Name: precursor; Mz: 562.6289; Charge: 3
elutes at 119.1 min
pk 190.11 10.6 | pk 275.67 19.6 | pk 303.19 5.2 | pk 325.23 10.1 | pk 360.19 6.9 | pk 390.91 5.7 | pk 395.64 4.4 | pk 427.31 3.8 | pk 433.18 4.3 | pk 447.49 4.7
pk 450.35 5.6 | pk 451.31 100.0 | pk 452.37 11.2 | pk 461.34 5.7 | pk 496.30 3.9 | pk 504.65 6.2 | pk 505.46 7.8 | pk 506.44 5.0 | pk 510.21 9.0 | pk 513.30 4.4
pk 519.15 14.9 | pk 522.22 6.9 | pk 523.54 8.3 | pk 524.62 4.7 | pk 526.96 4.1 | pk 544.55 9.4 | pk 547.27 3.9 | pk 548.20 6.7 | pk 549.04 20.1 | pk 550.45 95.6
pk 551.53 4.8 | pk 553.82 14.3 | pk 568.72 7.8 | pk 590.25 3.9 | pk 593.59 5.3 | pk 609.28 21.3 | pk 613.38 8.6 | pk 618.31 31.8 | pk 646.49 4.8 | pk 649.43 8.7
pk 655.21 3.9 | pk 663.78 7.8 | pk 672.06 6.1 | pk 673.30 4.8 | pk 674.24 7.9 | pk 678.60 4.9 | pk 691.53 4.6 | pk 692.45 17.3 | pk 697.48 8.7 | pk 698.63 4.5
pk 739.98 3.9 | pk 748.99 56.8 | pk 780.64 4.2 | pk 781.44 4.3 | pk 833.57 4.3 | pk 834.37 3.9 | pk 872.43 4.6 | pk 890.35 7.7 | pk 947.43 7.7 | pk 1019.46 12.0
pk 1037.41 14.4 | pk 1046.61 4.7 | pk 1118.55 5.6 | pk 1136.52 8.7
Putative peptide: (+42.01)-M(+15.99)LGTEGGEGFVVK(+304.21)
Posterior probability: 99%
Modifications: acetylation on the N-terminus, oxidation on M1 and a TMTpro tag on K13
Chemical formula: C68[13C]7H121N15[15N]2O24S
Intensity explained: 72%
Bonds covered: 10 of 12
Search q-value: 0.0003
Organism: Homo sapiens
Order not fixed by the main ion series: G6-E8
Interpreted peaks: y1 (451.31), y2 (550.45), y12 2+ (748.99), b12 2+ (618.31), b12-H2O 2+ (609.28), y8 2+ (549.04), y2 2+ (275.67), y11 2+ (692.45), b10 2+ (519.15), b10 (1037.41), b10-H2O (1019.46), y1 M+1 (452.37), b1 (190.11), y3 2+ (325.23), b10-H2O 2+ (510.21), y3 (649.43), b11 (1136.52), y9 2+ (613.38), y10 2+ (663.78), b11 2+ (568.72), b9 (890.35), b3 (360.19), b4 (461.34), b2 (303.19), y2 M+1 (551.53), b5 (590.25), y5 2+ (427.31)

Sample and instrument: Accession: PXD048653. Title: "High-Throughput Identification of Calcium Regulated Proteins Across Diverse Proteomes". Sample species: Homo sapiens. Sample details: strain: HEK293T; material: cell lysate, soluble fraction after heating; treatment: thermal gradient 42-62 °C (PISA); fraction: 2. Digest: trypsin. The spectra come from Orbitrap Eclipse, and fragmentation was by CID. Fragment tolerance: 0.5 m/z.